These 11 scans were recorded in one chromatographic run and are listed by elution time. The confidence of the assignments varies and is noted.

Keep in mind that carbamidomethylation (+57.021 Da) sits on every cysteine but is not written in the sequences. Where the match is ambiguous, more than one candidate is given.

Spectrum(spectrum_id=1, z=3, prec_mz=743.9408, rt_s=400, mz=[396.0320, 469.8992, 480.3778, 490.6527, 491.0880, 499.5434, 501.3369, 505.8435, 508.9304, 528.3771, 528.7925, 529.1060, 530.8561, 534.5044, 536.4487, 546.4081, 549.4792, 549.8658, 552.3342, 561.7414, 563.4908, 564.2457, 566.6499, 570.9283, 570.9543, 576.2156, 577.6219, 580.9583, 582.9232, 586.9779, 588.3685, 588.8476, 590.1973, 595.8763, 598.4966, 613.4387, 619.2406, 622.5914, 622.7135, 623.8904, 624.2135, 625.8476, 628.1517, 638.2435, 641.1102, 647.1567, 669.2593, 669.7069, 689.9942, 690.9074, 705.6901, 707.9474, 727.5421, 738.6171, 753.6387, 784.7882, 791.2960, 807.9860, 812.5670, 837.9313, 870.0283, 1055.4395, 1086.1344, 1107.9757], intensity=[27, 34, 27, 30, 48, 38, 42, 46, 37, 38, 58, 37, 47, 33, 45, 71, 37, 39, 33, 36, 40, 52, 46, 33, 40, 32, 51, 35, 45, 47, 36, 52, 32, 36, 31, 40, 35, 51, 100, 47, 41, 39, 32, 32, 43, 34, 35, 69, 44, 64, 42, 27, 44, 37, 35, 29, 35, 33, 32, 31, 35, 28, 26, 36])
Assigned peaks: y10^2 = 622.71
Peptide matches:
  RQDNQNDDSEEHDDGGY(+79.97)R | 0.55
  RQDNQNDDS(+79.97)EEHDDGGYR | 0.05
Measured neutral mass: 2228.801 Da

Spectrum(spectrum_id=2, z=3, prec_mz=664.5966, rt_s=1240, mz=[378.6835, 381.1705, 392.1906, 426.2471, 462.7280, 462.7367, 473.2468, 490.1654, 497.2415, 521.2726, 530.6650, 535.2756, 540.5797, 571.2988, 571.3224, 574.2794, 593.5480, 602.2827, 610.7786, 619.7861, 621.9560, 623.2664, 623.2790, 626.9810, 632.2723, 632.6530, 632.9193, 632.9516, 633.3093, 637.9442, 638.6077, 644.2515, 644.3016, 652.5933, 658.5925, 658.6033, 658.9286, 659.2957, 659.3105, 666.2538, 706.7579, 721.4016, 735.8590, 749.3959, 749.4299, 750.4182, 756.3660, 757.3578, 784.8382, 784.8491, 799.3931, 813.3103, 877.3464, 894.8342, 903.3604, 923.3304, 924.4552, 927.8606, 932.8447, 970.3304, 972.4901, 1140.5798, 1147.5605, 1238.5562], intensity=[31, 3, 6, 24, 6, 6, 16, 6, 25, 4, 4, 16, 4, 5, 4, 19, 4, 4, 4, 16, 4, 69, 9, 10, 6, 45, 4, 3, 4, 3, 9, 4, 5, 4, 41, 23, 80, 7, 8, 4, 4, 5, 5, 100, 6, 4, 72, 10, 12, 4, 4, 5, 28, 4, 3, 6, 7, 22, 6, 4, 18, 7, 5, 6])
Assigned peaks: y14^2 = 877.35 | y15^2 +T = 927.86 | b8 = 924.46 | b8^2 = 462.74 | b14^2 = 894.83 | b15^2 +G = 923.33 | prec-H2O^3 = 658.59 | prec-NH3^3 = 658.93
Peptide matches:
  HTGERPFVCDY(+79.97)EGCGK | 0.90
Monoisotopic mass: 1990.7703 Da; Measured neutral mass: 1990.768 Da; Order not fixed by the main ion series: G3-V8, C9-C14

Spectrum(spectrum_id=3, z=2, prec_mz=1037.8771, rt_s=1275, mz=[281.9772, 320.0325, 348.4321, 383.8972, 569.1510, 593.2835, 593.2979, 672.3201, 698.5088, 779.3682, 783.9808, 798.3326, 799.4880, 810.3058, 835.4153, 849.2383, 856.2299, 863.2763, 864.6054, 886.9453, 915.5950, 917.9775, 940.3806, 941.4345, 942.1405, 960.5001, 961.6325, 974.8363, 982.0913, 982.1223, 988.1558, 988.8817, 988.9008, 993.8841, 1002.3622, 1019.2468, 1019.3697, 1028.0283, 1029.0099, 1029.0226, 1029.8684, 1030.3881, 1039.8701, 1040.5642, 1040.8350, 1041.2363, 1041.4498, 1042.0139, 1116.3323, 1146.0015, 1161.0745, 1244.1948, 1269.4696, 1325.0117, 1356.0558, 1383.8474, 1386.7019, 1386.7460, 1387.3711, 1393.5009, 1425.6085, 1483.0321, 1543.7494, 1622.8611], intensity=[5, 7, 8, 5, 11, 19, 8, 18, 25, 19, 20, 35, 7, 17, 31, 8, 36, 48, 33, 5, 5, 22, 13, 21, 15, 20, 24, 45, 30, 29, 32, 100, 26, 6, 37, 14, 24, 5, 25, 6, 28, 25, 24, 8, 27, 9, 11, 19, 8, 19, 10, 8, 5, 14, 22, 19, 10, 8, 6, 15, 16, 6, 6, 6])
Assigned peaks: y5 = 593.28 | y7 +AD = 779.37 | y11 = 1393.50 | b7 = 849.24 | b11-H3PO4 = 1269.47 | prec-H3PO4^2 = 988.88
Peptide matches:
  KS(+79.97)PSSDS(+79.97)WTCADTSTER | 0.35
  KS(+79.97)PSSDSWT(+79.97)CADTSTER | 0.20
  KSPS(+79.97)SDS(+79.97)WTCADTSTER | 0.05
  KS(+79.97)PSS(+79.97)DSWTCADTSTER | 0.05
Measured neutral mass: 2073.740 Da

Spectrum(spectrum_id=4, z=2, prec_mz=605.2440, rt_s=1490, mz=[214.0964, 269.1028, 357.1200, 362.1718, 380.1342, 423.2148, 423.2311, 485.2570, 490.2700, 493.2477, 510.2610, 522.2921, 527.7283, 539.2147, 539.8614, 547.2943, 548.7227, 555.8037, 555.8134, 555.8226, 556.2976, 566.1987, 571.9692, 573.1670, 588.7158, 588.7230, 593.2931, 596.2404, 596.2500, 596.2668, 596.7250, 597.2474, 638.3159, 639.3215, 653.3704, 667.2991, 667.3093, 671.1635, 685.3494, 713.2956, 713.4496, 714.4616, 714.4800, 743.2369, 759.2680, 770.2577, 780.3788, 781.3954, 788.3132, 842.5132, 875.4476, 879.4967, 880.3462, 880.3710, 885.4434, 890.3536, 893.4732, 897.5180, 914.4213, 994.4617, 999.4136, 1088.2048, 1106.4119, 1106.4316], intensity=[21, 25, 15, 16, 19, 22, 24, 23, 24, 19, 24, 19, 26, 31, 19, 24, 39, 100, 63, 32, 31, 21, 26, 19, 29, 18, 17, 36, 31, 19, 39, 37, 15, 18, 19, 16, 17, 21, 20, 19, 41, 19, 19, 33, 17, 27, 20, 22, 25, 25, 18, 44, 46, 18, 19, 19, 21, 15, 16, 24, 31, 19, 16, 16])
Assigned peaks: y3 +FEK = 423.23 | y4 +V = 522.29 | y6 +Y(+79.97)D = 880.35 | b4 = 573.17 | y8-H2O^2 = 539.21 | b5-NH3 = 671.16 | prec-H2O^2 = 596.24 | prec-NH3^2 = 596.73
Peptide matches:
  NTNY(+79.97)DVFEK | 0.85
Monoisotopic mass: 1208.4751 Da; Measured neutral mass: 1208.473 Da; Order not fixed by the main ion series: N1-N3, F7-K9

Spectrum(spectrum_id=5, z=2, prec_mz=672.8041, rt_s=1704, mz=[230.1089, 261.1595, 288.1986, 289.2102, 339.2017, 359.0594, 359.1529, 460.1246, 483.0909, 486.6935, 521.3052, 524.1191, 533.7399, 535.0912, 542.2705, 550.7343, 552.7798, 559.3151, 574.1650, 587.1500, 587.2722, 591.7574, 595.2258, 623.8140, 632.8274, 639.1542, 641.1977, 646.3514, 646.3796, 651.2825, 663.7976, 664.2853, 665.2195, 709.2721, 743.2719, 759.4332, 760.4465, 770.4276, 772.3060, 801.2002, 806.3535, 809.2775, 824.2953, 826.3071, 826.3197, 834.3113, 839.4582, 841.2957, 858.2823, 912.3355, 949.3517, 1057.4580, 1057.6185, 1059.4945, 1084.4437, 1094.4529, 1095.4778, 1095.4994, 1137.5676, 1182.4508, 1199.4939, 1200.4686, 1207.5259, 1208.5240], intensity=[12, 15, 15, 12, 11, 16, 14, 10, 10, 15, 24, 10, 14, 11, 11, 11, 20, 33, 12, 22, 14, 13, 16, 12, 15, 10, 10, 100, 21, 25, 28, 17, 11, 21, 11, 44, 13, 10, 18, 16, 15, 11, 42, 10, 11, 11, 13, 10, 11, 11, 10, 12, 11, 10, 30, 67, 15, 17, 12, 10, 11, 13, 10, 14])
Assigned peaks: y2 +NK = 261.16 | y4 +FI = 521.31 | y8 = 1094.45 | y9 +L = 1207.53 | b4 = 595.23 | b5 +N = 709.27 | b6 +D = 824.30 | b8 +FI = 1084.44 | prec-H3PO4^2 = 623.81 | prec-H2O^2 = 663.80 | prec-NH3^2 = 664.29 | y9+i = 1208.52
Peptide matches:
  HLTY(+79.97)NDFINK | 0.99
Monoisotopic mass: 1343.5911 Da; Measured neutral mass: 1343.594 Da; Order not fixed by the main ion series: T3-Y4, F7-I8, N9-K10

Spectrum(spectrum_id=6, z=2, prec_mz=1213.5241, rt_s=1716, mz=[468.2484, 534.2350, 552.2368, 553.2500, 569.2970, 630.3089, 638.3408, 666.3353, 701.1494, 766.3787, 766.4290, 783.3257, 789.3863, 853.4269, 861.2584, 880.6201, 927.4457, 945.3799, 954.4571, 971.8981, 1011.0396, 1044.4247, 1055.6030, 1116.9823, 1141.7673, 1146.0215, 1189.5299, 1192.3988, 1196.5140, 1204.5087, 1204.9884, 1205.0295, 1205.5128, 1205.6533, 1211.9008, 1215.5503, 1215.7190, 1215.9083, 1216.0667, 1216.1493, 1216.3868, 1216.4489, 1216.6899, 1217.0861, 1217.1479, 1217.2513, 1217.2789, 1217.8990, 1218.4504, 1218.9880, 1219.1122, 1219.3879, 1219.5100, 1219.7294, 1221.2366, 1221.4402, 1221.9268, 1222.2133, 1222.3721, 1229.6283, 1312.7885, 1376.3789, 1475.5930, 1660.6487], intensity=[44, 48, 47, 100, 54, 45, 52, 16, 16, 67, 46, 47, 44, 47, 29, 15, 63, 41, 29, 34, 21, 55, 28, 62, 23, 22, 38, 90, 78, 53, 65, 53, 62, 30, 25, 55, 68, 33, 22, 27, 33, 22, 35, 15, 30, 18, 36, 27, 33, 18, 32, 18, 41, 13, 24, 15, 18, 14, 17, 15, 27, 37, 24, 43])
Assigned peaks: y4 = 468.25 | y5 +T = 569.30 | y8 +ETQ = 927.45 | b5 = 552.24 | b7 +IT = 766.38 | b9 +ST = 954.46 | b5-H2O = 534.24 | b18-H2O^2 = 1044.42 | prec-H2O^2 = 1204.51 | prec-NH3^2 = 1205.03
Peptide matches:
  HGDEIITSTTSNY(+79.97)ETQTFSSK | 0.35
  HGDEIITSTTS(+79.97)NYETQTFSSK | 0.35
  HGDEIITSTT(+79.97)SNYETQTFSSK | 0.15
Measured neutral mass: 2425.034 Da

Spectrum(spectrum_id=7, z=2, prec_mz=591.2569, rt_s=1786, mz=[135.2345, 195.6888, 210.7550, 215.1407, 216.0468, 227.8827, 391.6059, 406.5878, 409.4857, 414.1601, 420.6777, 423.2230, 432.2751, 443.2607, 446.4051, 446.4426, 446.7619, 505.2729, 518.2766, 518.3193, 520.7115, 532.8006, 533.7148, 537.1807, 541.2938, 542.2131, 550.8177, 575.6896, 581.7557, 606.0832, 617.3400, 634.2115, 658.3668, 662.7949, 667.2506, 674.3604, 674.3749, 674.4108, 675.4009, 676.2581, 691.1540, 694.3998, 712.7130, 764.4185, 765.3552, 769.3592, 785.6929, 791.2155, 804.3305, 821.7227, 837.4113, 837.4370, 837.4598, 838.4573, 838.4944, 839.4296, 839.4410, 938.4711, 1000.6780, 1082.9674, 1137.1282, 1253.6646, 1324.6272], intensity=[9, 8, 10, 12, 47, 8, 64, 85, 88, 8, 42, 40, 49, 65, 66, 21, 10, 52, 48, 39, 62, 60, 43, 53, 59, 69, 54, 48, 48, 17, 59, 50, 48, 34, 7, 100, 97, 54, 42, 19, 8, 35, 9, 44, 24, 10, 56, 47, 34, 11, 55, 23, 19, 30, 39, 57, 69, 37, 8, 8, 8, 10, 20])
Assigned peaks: y4 = 518.28 | y5 +V = 617.34 | y6 +G = 674.36 | y8 +TY = 938.47
Peptide matches:
  Y(+79.97)TYGVNAWK | 0.85
Monoisotopic mass: 1180.4954 Da; Measured neutral mass: 1180.499 Da; Order not fixed by the main ion series: T2-Y3, N6-K9

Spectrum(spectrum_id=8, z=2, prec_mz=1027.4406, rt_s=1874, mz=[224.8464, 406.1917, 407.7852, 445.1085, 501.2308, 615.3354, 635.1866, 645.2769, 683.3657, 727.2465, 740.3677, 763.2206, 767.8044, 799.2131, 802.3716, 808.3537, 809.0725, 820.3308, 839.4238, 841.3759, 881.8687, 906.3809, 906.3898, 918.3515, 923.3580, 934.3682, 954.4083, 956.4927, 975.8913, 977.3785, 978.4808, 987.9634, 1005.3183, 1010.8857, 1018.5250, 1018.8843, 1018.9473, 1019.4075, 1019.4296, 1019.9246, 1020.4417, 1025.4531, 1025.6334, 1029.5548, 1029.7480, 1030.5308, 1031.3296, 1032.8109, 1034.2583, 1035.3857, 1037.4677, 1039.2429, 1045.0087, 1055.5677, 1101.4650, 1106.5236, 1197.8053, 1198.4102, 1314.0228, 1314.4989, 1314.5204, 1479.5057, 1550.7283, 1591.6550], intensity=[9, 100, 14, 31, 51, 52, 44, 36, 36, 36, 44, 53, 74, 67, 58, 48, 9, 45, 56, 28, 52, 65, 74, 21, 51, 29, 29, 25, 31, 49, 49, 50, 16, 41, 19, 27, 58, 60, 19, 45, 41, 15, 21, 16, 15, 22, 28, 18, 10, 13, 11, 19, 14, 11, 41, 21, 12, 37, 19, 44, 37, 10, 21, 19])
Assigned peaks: y6 = 740.37 | y14^2 = 906.38 | b10 = 1314.52
Peptide matches:
  LEYNY(+79.97)NSHNVYIMADK | 0.45
  LEYNYNS(+79.97)HNVYIMADK | 0.35
  LEY(+79.97)NYNSHNVYIMADK | 0.10
Measured neutral mass: 2052.867 Da

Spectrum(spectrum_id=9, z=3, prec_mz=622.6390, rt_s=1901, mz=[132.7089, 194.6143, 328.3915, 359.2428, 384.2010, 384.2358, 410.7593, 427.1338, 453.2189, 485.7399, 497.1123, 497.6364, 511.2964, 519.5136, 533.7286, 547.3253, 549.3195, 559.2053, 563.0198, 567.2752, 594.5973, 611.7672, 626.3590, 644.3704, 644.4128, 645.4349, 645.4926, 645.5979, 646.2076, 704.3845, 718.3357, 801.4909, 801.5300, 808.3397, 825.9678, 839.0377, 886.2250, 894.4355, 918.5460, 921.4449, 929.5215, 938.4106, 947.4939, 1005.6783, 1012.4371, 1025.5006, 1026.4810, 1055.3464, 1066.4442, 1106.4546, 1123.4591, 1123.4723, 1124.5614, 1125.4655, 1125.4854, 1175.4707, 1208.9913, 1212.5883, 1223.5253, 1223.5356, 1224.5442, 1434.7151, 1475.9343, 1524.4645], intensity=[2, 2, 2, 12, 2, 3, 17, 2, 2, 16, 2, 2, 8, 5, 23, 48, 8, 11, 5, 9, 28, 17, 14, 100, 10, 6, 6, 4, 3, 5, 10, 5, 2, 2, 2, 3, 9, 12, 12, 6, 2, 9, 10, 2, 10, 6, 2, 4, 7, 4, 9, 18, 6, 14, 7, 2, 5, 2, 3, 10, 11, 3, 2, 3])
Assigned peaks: y3 +AIR = 359.24 | y5 +ST = 547.33 | y6 +P = 644.37 | y9 +EGV = 929.52 | b8 = 1066.44 | b8^2 = 533.73 | b9 +G = 1123.47 | b10^2 +V = 611.77 | y6-H2O = 626.36 | b9-H3PO4 = 1025.50 | b9-NH3 = 1106.45 | b10-H3PO4 = 1124.56
Peptide matches:
  IRLES(+79.97)EEEGVPSTAIR | 0.90
Monoisotopic mass: 1864.8932 Da; Measured neutral mass: 1864.895 Da; Order not fixed by the main ion series: I1-E7, S12-T13, A14-R16

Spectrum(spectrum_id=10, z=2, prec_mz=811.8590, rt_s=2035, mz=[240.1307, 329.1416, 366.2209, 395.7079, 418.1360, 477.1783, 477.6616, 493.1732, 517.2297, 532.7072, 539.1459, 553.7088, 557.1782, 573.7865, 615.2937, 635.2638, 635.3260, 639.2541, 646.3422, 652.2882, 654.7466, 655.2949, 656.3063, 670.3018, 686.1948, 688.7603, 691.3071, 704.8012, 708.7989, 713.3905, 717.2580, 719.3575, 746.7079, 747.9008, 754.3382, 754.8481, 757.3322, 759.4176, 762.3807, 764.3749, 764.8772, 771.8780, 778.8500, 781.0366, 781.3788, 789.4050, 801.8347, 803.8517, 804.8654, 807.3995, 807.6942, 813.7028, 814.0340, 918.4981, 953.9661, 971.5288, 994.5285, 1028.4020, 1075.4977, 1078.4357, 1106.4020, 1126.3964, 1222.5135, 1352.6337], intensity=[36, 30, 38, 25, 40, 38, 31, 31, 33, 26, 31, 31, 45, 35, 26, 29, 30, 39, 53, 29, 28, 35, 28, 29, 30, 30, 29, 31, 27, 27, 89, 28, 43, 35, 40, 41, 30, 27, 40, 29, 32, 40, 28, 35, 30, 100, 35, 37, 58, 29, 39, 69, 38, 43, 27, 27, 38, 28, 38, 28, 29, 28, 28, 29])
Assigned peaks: y6 = 759.42 | y11^2 = 754.34 | b8 = 1106.40 | b8^2 = 553.71
Peptide matches:
  DRYDS(+79.97)FIELQEK | 0.75
  DRY(+79.97)DSFIELQEK | 0.15
Measured neutral mass: 1621.703 Da

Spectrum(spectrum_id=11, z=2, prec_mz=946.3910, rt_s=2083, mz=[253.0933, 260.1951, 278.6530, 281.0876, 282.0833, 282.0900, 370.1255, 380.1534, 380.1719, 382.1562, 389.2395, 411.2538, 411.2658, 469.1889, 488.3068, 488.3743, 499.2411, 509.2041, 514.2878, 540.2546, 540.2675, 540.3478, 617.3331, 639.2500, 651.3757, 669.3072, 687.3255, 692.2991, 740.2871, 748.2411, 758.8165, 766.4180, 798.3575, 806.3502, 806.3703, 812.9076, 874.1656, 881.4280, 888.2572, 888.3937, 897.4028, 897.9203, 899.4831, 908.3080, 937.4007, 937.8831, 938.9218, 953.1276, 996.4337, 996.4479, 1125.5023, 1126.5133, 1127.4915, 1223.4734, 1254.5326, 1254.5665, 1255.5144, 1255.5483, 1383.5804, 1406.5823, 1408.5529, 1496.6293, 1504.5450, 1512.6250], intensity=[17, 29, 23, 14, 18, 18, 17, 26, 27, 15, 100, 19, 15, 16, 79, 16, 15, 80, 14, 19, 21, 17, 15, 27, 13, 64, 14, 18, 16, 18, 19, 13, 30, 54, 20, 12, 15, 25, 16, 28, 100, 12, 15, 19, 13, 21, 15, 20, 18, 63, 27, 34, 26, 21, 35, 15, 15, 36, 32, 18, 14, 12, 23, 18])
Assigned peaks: y2 +LK = 260.20 | y3 +E = 389.24 | y4 +V = 488.31 | y5 +Y = 651.38 | y7 +DD = 881.43 | y8 +D = 996.45 | y9 +E = 1125.50 | y10 +E = 1254.53 | y11 +E = 1383.58 | y11^2 = 692.30 | y12 +E = 1512.63 | y13^2 +V = 806.35 | b2 +S(+79.97)I = 281.09 | b3 +V = 380.15 | b4 +E = 509.20 | b5-H3PO4 = 540.27 | b6-H3PO4 = 669.31 | b7-H3PO4 = 798.36 | a2 = 253.09 | prec-H3PO4^2 = 897.40 | prec-H2O^2 = 937.40 | prec-NH3^2 = 937.88 | y9+i = 1126.51
Peptide matches:
  S(+79.97)IVEEEEDDDYVELK | 0.99
Monoisotopic mass: 1890.7660 Da; Measured neutral mass: 1890.767 Da; Order not fixed by the main ion series: S1-I2, L14-K15

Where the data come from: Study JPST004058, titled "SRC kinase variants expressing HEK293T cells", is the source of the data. Sample species: Homo sapiens. Experimental condition: strain: HEK293T; material: cell lysate; extract: TiO2 phosphopeptide enrichment. Enzyme: trypsin.